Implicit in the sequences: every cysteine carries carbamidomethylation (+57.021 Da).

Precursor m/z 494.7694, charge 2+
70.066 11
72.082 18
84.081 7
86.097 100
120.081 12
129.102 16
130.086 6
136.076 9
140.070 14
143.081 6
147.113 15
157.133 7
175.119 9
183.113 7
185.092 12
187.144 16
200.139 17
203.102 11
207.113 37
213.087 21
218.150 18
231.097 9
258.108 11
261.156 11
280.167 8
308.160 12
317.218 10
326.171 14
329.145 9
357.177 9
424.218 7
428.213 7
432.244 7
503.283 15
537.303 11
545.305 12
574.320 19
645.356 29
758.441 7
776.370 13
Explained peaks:
| m/z | ion |
|---|---|
| 147.113 | y_1 |
| 218.150 | y_2 |
| 317.218 | y_3 |
| 432.244 | y_4 |
| 503.283 | y_5 |
| 574.320 | y_6 |
| 645.356 | y_7 |
| 758.441 | y_8 |
| 231.097 | b_2 |
| 129.102 | y_1-H2O |
| 130.086 | y_1-NH3 |
| 200.139 | y_2-H2O |
| 213.087 | b_2-H2O |
| 326.171 | b_3-H2O |
| 203.102 | a_2 |
| 143.081 | int(AA) |
| 258.108 | int(AAD) |
| 329.145 | int(AAAD) |
| 357.177 | int(AADV) |
| 72.082 | imm V |
| 84.081 | imm K-NH3 |
| 86.097 | imm L/I |
Possible peptides:
- ETLAAADVAK [0.99]
Modified residues: none
Chemical formula: C42H73N11O16
Precursor mass error: +0.6 ppm
Intensity explained: 63%
Bond coverage: 8 of 9
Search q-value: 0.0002
Observed mass: 987.524 Da
Order not fixed by the main ion series: E1-T2

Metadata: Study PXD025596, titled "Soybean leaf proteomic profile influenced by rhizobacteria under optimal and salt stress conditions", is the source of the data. The sample was taken from Glycine max. Soybean seeds were inoculated with the rhizobacteria Rhizobium sp. SL42, Hydrogenophaga sp. SL48, or both, with or without Bradyrhizobium japonicum, and grown under optimal or 150 mM NaCl conditions. Leaf proteomes were compared between inoculated and control plants to study growth promotion and salt stress responses. Sample details: material: leaf; setting: growth chamber, vermiculite; time: 28 days after planting. Peptides were generated by digestion with trypsin. MS used: Q Exactive HF.